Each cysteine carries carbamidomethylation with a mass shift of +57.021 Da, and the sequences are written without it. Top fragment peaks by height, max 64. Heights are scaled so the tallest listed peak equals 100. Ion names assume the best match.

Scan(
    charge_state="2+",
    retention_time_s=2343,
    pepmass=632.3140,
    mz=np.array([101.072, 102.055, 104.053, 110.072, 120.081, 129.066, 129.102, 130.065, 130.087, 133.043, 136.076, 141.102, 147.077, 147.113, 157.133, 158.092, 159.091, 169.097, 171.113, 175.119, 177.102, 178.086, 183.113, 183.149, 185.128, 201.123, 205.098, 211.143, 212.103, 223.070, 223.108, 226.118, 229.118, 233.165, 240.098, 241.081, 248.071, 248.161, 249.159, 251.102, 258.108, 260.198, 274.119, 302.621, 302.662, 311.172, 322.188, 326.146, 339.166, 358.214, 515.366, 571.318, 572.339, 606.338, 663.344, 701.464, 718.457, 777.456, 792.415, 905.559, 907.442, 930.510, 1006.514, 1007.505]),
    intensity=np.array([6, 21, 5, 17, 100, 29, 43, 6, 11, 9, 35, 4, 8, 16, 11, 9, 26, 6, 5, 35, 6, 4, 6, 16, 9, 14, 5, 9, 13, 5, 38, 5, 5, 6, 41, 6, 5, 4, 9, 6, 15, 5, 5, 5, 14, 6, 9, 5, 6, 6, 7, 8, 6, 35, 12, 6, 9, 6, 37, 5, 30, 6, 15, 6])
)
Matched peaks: immonium Q = 101.072, a1 = 102.055, immonium F = 120.081, y1-NH3 = 158.092, immonium W = 159.091, y1 = 175.119, b2-H2O = 240.098, b2-NH3 = 241.081, b2 = 258.108, y2 = 322.188, b3-H2O = 339.166, y5 = 606.338, y6 = 792.415, y7 = 907.442, y8 = 1006.514
Best hit: EQVDWGNLFR, probability 90%
Modifications: none; Chemical formula: C57H82N16O17; Error: +7.2 ppm; Share of listed intensity explained: 44%; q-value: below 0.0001; Species: Echinococcus multilocularis

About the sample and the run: Species sampled: Echinococcus multilocularis. Experimental condition: material: metacestode vesicle tissue; method: nanoLC C18, Q Exactive, data-dependent label-free. enzyme=trypsin. MS/MS fragmentation: HCD.